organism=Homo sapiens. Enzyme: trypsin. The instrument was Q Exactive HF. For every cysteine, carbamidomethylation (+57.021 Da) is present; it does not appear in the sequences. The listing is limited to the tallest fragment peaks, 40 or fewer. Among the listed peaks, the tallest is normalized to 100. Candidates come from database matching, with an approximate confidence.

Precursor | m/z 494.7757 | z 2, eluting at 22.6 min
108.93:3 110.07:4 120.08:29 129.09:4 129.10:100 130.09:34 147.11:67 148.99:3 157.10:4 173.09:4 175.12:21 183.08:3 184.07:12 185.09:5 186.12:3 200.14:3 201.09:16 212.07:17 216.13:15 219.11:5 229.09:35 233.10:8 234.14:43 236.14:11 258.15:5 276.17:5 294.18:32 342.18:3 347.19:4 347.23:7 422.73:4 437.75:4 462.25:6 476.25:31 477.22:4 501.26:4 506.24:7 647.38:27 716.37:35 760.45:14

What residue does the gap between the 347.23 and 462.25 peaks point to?
The gap equals 115.02 and corresponds to aspartate (D), which has a residue mass of 115.03.

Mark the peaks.
y1	147.11
y2	234.14
y3	347.23
y4	462.25
y6	647.38
y7	760.45
y8++	437.75
b2	229.09
b3	342.18
y1-H2O	129.10
y1-NH3	130.09
y2-H2O	216.13
b2-NH3	212.07
internal GK	186.12

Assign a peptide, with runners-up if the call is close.
#1 NNIGKDLSK: near certain, 99%

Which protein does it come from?
Oxysterol-binding protein-related protein 3 (OSBPL3, Q9H4L5), residues 534 to 542 (not unique: other genes encoding it, 2).

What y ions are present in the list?
y1, y2, y3, y4, y6, y7 and y8.